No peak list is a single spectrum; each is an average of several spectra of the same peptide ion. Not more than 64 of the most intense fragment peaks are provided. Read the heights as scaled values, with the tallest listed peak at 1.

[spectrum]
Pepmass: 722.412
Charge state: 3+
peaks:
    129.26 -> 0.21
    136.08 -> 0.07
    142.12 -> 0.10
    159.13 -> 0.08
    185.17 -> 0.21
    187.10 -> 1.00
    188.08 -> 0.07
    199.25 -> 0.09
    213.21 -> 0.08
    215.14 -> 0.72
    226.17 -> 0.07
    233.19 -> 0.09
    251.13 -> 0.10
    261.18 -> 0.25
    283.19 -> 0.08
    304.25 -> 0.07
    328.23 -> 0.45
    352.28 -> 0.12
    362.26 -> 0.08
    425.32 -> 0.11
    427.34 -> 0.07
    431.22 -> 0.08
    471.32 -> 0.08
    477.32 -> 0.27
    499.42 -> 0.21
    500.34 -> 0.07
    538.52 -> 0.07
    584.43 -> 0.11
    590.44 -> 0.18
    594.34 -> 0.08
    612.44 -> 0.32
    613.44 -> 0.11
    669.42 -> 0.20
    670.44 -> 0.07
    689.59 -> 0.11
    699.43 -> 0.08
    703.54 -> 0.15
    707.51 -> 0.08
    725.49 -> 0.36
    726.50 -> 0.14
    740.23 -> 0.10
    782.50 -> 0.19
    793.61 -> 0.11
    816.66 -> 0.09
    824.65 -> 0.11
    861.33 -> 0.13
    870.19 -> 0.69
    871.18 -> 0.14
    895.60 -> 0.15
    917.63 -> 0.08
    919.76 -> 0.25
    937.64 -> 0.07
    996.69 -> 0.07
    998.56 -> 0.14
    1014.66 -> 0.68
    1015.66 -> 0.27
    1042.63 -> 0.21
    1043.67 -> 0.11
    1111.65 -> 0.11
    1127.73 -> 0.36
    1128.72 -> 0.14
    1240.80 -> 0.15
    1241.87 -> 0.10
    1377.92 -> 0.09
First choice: DVIVPYTHLLPTLLLSENK [near certain, 99%]
Monoisotopic mass: 2164.2144 Da; Matched intensity: 61%; Order taken from the database: D1-V2, P5-Y6, S16-E17, N18-K19
Peaks accounted for: 187.10 = a2; 215.14 = b2; 870.19 = y15^2; 1014.66 = y9; 328.23 = b3; 1127.73 = y10; 477.32 = y4; 1015.66 = y9 13C; 261.18 = y2; 919.76 = y16^2; 129.26 = y1-H2O; 669.42 = b6-H2O; 590.44 = y5; 1240.80 = y11; 703.54 = y6; 1128.72 = y10 13C; 352.28 = y6^2; 689.59 = y12^2; 1241.87 = y11 13C; 740.23 = y13^2; 1377.92 = y12; 816.66 = y7; 917.63 = y8; 996.69 = y9-H2O; 136.08 = Imm-Y; 670.44 = b6-H2O 13C; 427.34 = b4

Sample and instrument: Sample organism: Zea mays. Ion dissociation was performed by HCD. MS2 resolution: low (0.5 m/z tolerance).